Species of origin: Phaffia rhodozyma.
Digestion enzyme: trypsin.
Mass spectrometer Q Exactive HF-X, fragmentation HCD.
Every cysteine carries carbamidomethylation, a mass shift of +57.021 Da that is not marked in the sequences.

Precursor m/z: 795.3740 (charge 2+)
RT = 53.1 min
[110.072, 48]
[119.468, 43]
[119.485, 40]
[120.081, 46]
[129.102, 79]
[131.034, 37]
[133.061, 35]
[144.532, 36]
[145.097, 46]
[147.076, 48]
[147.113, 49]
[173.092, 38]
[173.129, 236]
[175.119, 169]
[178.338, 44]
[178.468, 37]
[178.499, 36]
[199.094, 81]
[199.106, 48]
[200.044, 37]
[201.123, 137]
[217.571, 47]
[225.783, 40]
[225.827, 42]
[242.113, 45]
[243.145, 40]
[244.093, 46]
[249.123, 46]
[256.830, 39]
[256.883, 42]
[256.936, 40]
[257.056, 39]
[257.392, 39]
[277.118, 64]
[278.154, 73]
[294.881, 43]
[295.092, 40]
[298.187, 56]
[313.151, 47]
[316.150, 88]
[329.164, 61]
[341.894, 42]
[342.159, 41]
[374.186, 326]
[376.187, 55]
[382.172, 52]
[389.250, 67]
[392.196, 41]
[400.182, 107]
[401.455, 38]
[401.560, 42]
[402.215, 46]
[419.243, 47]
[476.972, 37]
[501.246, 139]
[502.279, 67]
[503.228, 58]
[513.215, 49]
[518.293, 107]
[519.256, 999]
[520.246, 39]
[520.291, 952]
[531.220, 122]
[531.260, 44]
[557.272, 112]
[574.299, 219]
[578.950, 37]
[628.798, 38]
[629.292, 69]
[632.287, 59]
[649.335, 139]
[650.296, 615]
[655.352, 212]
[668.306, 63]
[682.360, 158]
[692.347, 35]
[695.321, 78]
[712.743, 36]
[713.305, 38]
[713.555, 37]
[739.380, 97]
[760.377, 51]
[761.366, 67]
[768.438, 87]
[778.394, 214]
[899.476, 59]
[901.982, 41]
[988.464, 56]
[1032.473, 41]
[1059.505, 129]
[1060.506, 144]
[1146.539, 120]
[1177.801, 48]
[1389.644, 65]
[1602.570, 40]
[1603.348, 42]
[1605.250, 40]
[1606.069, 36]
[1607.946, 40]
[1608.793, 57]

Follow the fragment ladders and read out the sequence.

The precursor's neutral mass is 1588.733 Da, given m/z 795.3740 and charge 2+.

y series, reading in from the C-terminus, initial value water plus a proton (19.018):
y1 175.119: +156.101 = R
y3 389.250: +214.131 = perhaps L/I + T (order unknown)
y4 518.293: +129.043 = E
y5 655.352: +137.059 = H
y6 768.438: +113.086 = L/I
y7 899.476: +131.038 = M
y8 1059.505: +160.029 = C(+57.02)
y9 1146.539: +87.034 = S
The last y ion falls 443.20 short of MH+, which corresponds to a stretch of undetermined residues

b-ion series, N-terminus onward, starting at 1.007 (a proton):
b2 201.123: +200.116 = perhaps L/I + S, or T + V (order unknown)
b3 316.150: +115.027 = D

The complement of y 1146.539 lies 128.06 from b 316.150: Q

What the steps support is [200.116]DQSCMLHE[214.131]R; they leave the rest open. L stands for leucine or isoleucine, which have the same mass.

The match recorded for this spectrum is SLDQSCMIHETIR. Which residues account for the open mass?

Gap 200.116 -> SL (200.116)
Gap 214.131 -> TI (214.132)
Its calculated mass is 1588.734 Da, and the precursor gives 1588.733.

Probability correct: 99%
Peak assignments:
m/z 175.119: y1
m/z 389.250: y3
m/z 518.293: y4
m/z 655.352: y5
m/z 768.438: y6
m/z 899.476: y7
m/z 1059.505: y8
m/z 1146.539: y9
m/z 695.321: y11 2+
m/z 201.123: b2
m/z 316.150: b3
m/z 628.798: y10-H2O 2+
m/z 629.292: y10-NH3 2+
m/z 173.129: a2
m/z 110.072: immonium H
m/z 1060.506: y8 13C